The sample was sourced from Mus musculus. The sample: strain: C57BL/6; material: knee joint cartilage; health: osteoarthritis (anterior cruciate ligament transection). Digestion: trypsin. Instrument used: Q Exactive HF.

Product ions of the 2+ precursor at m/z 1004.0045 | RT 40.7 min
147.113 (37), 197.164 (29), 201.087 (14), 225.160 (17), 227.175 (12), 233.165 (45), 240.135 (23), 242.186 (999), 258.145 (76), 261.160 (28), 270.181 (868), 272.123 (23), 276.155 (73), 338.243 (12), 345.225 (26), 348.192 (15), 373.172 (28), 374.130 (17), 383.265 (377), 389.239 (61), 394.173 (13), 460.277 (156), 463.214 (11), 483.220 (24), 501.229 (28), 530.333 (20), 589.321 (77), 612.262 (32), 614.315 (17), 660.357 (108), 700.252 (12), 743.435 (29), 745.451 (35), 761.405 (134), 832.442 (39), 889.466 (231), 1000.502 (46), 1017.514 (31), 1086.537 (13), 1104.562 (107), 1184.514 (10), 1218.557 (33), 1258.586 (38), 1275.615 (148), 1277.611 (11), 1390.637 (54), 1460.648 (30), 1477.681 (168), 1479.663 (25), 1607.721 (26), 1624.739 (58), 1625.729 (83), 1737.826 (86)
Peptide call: (cam)-VLLFSDGNSQGATAEAIEK, more likely than not
Observed mass: 2005.994 Da
Fragment ions: 147.113 y1, 276.155 y2, 389.239 y3, 460.277 y4, 589.321 y5, 660.357 y6, 761.405 y7, 832.442 y8, 889.466 y9, 1017.514 y10, 1104.562 y11, 1275.615 y13, 1390.637 y14, 1477.681 y15, 1624.739 y16, 1737.826 y17, 270.181 b2, 383.265 b3, 530.333 b4, 258.145 y2-H2O, 1000.502 y10-NH3, 1086.537 y11-H2O, 1258.586 y13-NH3, 1460.648 y15-NH3, 1607.721 y16-NH3, 242.186 a2, 201.087 internal-AE, 227.175 internal-LL, 233.165 internal-LF-CO, 261.160 internal-LF, 272.123 internal-AEA, 348.192 internal-LFS, 373.172 internal-ATAE, 374.130 internal-SDGN, 1625.729 y16 iso1